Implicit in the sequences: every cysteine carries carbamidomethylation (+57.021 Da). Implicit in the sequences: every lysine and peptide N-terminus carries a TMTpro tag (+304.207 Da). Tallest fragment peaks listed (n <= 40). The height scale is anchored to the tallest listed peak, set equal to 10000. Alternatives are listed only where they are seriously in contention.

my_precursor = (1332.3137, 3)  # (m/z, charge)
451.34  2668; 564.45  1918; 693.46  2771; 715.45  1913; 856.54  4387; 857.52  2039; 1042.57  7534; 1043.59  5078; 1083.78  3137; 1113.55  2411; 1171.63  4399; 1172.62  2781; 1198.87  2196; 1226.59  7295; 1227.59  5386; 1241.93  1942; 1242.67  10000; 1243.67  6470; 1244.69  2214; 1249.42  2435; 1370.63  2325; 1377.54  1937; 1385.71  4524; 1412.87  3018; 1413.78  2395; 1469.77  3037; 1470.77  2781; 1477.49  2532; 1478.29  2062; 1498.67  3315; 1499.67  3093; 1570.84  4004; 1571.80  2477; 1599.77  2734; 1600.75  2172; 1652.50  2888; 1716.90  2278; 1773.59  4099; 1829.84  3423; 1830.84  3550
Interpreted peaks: y1 451.34 | y2 564.45 | y3 693.46 | y4 856.54 | y5 1042.57 | y6 1171.63 | y7 1242.67 | y10 1469.77 | y11 1570.84 | y16(2+) 1083.78 | y18(2+) 1198.87 | y19(2+) 1249.42 | b7 1113.55 | b8 1226.59 | b10 1370.63 | b12 1498.67 | b13 1599.77 | b15 1829.84 | b24(2+) 1377.54 | y9 or b25(2+) 1412.87 | y25(2+) or b26(2+) 1477.49 | y4 isotope 857.52 | y5 isotope 1043.59 | y6 isotope 1172.62 | b8 isotope 1227.59 | y7 isotope 1243.67 | b12 isotope 1499.67 | b13 isotope 1600.75 | b15 isotope 1830.84
Proposed sequence: IN(+0.98)GCYEALSGGATTEGFEDFTGGIAEWYELK
Reliability: strong
Theoretical neutral mass: 3993.9116 Da
Error: +1.9 ppm
Share of listed intensity explained: 79%
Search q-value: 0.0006
Protein: Calpain-2 catalytic subunit (CAPN2, P17655)
Organism: Homo sapiens
Observed mass: 3993.919 Da
Stretches of unproven order: I1-A7, S9-G10, G11-A12, T14-E15, G16-F20, G22-I24

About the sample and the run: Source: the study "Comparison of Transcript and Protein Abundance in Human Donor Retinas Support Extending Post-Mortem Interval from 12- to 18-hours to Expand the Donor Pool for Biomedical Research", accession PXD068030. Sample from Homo sapiens. The sample was digested using trypsin. Instrument: Orbitrap Eclipse (fragmentation by CID). Fragments were measured at unit resolution, so match them within 0.5 m/z.